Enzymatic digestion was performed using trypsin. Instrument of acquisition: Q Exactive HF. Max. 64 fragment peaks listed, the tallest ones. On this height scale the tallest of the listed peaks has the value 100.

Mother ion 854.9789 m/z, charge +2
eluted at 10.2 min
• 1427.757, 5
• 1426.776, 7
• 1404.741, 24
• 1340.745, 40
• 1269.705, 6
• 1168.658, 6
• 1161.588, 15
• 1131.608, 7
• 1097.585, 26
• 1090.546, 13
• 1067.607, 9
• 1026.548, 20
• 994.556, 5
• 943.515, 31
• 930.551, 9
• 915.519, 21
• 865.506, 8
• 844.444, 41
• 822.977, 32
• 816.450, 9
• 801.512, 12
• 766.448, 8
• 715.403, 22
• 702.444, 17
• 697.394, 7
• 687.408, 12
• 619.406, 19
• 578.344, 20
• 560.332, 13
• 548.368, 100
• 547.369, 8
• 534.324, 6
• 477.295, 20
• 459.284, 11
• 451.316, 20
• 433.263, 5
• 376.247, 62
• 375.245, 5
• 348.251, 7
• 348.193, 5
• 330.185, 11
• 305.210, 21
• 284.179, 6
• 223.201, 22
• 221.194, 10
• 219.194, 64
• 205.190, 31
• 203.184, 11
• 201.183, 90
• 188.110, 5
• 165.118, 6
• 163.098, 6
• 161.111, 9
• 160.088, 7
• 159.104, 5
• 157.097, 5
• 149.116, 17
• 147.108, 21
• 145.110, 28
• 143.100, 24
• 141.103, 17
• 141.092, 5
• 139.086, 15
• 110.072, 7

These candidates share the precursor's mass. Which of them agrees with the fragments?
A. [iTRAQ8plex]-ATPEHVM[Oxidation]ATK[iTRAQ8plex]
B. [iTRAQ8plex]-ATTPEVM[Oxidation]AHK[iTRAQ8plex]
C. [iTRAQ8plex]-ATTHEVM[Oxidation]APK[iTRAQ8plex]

[iTRAQ8plex]-ATTHEVM[Oxidation]APK[iTRAQ8plex] (C).

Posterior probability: 0.99
Peak labels: 548.368 -> y(2) | 376.247 -> b(1) | 844.444 -> b(5) | 822.977 -> precursor-CH4SO^2 | 943.515 -> b(6) | 1097.585 -> b(8)-CH4SO | 715.403 -> b(4) | 915.519 -> a(6) | 305.210 -> cleaved tag | 477.295 -> b(2) | 451.316 -> y(1) | 578.344 -> b(3) | 1026.548 -> b(7)-CH4SO | 619.406 -> y(3) | 702.444 -> y(4)-CH4SO | 1161.588 -> b(8) | 1090.546 -> b(7) | 560.332 -> b(3)-H2O | 801.512 -> y(5)-CH4SO | 687.408 -> a(4) | 459.284 -> b(2)-H2O | 930.551 -> y(6)-CH4SO | 1067.607 -> y(7)-CH4SO | 816.450 -> a(5) | 865.506 -> y(5) | 766.448 -> y(4) | 697.394 -> b(4)-H2O | 1131.608 -> y(7) | 110.072 -> Imm-H | 348.251 -> a(1) | 1269.705 -> y(9)-CH4SO | 1168.658 -> y(8)-CH4SO | 433.263 -> y(5)^2 | 994.556 -> y(6)